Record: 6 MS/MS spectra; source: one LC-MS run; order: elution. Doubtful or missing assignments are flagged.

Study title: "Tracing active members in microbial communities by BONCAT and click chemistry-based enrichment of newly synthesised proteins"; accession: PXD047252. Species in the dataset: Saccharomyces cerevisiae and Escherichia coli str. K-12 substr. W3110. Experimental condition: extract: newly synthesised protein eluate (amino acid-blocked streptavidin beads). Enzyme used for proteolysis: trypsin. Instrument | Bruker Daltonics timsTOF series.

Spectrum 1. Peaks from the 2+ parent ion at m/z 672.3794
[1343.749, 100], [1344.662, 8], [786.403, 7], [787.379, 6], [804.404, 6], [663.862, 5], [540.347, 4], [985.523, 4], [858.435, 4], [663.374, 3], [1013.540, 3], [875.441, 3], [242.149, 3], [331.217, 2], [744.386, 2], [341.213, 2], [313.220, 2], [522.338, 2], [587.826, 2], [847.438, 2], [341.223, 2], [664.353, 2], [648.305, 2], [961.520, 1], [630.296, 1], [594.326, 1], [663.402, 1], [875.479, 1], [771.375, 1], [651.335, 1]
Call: VAAVKAPGFGDRR
Confidence: 0.90
PTMs: none; Elemental formula: C59H98N20O16; Theoretical neutral mass: 1342.7470 Da; Precursor error: -2.0 ppm; Backbone bonds with an ion: 5 of 12; Source protein: Chaperonin GroEL (groEL, P0A6F7)
What each peak is:
331.217 y2 +RR
804.404 y7
875.441 y8 +A
242.149 b3 +VAA
341.213 b4 +V
540.347 b6 +KA
1013.540 b11
786.403 y7-H2O
787.379 y7-NH3
985.523 y9-H2O
522.338 b6-H2O
313.220 a4
663.374 precursor-H2O²⁺
663.862 precursor-NH3²⁺
1343.749 precursor
630.296 internal-PGFGDR

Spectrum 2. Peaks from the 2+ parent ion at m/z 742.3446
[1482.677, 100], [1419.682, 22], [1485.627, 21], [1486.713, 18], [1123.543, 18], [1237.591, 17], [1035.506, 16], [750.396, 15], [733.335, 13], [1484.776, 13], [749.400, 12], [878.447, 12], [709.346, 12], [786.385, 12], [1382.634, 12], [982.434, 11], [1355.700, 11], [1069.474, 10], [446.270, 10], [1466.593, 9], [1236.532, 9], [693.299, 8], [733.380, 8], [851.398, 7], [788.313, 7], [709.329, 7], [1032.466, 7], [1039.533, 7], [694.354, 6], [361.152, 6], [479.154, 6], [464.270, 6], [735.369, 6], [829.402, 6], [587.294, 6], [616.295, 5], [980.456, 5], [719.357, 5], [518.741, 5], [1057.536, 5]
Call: M[Oxidation]VNSGTEATMSAIR
Confidence: 0.90
PTMs: oxidation on M1; Elemental formula: C58H102N18O23S2; Theoretical neutral mass: 1482.6807 Da; Precursor error: -4.1 ppm; Backbone bonds with an ion: 5 of 13; Source protein: Glutamate-1-semialdehyde 2,1-aminomutase (hemL, Q8X4V5)
What each peak is:
446.270 y4
749.400 y7 +ATM
878.447 y8 +E
1123.543 y11 +SGT
1237.591 y12 +N
361.152 b3 +M[Oxidation]VN
788.313 b8-H2O
733.335 precursor-H2O²⁺

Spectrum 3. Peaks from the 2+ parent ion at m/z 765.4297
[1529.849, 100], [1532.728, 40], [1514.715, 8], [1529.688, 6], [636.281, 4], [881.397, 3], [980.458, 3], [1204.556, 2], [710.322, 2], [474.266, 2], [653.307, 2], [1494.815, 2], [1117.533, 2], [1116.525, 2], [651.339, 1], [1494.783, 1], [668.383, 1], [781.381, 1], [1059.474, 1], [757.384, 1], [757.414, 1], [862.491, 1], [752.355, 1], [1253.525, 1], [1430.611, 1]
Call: GHREIGVIPGPLER
Confidence: 0.60
What each peak is:
668.383 y6
862.491 b8
651.339 y6-NH3
1529.849 precursor

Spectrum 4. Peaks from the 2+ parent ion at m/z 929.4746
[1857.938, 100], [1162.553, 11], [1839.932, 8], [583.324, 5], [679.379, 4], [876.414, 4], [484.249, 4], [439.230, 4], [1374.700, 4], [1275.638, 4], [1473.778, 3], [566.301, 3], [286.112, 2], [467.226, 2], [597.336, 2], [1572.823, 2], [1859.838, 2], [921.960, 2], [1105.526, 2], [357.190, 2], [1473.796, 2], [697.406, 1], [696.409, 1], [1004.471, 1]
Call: GNNVVVLGTQWGDEGKGK
Confidence: 0.90
PTMs: none; Elemental formula: C80H128N24O27; Theoretical neutral mass: 1856.9381 Da; Precursor error: -1.8 ppm; Backbone bonds with an ion: 8 of 17; Source protein: Adenylosuccinate synthetase (purA, P0A7D6)
What each peak is:
876.414 y8
1004.471 y9 +Q
1105.526 y10 +T
1162.553 y11 +G
1275.638 y12 +L
1374.700 y13 +V
1473.778 y14 +V
1572.823 y15 +V
286.112 b3 +GNN
484.249 b5 +VV
583.324 b6 +V
696.409 b7 +L
467.226 b5-NH3
566.301 b6-NH3
679.379 b7-NH3
1857.938 precursor

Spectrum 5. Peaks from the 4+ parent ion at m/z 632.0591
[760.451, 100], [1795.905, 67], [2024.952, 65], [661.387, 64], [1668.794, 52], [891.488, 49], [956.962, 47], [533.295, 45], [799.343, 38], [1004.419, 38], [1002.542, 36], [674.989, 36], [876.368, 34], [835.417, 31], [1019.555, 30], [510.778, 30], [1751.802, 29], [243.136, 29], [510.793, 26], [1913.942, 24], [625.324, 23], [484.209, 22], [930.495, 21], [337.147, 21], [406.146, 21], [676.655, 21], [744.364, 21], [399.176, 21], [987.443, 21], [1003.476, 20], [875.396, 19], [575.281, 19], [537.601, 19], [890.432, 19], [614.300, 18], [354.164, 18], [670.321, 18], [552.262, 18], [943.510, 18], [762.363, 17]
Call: EIELEDKFENMGAQMVKEVASK
Confidence: 0.90
PTMs: none; Elemental formula: C108H177N27O38S2; Theoretical neutral mass: 2524.2189 Da; Precursor error: -4.6 ppm; Backbone bonds with an ion: 8 of 21; Source protein: Chaperonin GroEL (groEL, P0A6F7)
What each peak is:
533.295 y5
661.387 y6 +K
760.451 y7 +V
891.488 y8 +M
1019.555 y9 +Q
1668.794 y15
243.136 b2 +EI
614.300 b5 +ELE
1002.542 y9-NH3
890.432 y16-NH3²⁺
354.164 b3-H2O

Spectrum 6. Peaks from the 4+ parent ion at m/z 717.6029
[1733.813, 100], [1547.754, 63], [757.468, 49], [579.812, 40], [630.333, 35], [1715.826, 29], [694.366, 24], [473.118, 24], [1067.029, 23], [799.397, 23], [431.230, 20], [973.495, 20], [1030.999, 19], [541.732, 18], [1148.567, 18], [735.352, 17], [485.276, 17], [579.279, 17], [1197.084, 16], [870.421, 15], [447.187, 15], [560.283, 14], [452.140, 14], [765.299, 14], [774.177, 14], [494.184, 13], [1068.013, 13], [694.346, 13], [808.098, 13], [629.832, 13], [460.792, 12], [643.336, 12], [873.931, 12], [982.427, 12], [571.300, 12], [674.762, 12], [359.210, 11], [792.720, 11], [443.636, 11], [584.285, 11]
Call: GLAYAPYADLVWC[Carbamidomethyl]ETSTPDLELARR
Confidence: 0.90
PTMs: carbamidomethylation on C13; Elemental formula: C128H195N33O40S; Theoretical neutral mass: 2866.3960 Da; Precursor error: -4.7 ppm; Backbone bonds with an ion: 8 of 24; Source protein: Isocitrate lyase (aceA, P0A9G6)
What each peak is:
757.468 y6
485.276 y8²⁺ +PD
629.832 y11²⁺ +TST
694.366 y12²⁺ +E
1547.754 y13 +C[Carbamidomethyl]
1733.813 y14 +W
973.495 y16²⁺ +LV
1030.999 y17²⁺ +D
1715.826 y14-H2O
447.187 internal-PYAD